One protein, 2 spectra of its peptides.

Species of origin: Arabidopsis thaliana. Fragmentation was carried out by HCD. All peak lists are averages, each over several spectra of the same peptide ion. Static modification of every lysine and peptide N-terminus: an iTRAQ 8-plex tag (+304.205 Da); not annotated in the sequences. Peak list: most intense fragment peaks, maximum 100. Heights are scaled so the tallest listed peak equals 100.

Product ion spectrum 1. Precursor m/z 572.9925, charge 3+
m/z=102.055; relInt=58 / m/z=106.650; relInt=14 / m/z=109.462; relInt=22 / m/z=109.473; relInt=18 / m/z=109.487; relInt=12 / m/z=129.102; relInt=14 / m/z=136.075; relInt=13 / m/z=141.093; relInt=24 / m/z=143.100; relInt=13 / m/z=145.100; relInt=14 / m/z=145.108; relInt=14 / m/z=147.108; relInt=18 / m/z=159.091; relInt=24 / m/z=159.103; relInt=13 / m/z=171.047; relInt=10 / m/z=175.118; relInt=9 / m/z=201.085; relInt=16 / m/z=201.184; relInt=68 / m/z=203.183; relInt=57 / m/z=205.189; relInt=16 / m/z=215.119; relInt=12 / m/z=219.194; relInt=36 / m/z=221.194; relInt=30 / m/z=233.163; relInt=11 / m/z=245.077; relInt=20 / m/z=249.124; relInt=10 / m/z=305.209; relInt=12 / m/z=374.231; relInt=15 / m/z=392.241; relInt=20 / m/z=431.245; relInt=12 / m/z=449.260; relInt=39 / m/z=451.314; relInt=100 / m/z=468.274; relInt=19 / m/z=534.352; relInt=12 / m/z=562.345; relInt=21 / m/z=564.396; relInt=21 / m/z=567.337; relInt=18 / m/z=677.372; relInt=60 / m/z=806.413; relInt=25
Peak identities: y1 +K (451.314) | y2 +L (564.396) | b1 +S (392.241) | b2 +G (449.260) | b3 +L (562.345) | b4 +D (677.372) | b5 +E (806.413) | a3 (534.352) | Imm-E (102.055) | tag ion (305.209)
Peptide candidates:
  SGLDEAEFLK, probability 99%

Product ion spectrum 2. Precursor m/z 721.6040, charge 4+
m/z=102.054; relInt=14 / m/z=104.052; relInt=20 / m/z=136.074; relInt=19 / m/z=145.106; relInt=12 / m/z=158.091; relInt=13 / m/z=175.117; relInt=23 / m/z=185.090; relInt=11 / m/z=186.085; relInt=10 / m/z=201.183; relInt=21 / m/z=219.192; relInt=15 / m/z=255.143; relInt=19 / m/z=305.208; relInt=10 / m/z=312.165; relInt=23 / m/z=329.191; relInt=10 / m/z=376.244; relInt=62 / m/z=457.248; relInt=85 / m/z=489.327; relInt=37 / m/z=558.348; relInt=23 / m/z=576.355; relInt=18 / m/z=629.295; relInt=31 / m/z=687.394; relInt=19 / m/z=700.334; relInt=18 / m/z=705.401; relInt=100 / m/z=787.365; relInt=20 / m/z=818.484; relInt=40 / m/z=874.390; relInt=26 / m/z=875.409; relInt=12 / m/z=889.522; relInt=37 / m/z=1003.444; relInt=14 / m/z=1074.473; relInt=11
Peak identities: y1 +R (175.117) | y3 +GP (329.191) | y5 +GA (457.248) | y7 +GD (629.295) | y8 +A (700.334) | y9 +S (787.365) | y10 +S (874.390) | y11 +E (1003.444) | y12 +A (1074.473) | b1 +A (376.244) | b2 +L (489.327) | b3 +S (576.355) | b4 +E (705.401) | b5 +L (818.484) | b6 +A (889.522) | y1-NH3 (158.091) | y2-NH3 (255.143) | y3-NH3 (312.165) | b3-H2O (558.348) | b4-H2O (687.394) | int NA (186.085) | Imm-E (102.054) | Imm-M (104.052) | tag ion (305.208)
Peptide candidates:
  ALSELAMDSSTTLNAAESSAGDGAGPR, probability 99%

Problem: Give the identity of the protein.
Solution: Lysine--tRNA ligase, cytoplasmic (At3g11710, Q9ZPI1).

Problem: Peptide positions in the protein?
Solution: ALSELAMDSSTTLNAAESSAGDGAGPR (11-37), SGLDEAEFLK (177-186).

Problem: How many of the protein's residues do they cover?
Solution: The protein has 626 residues and they cover 37 of them (6%).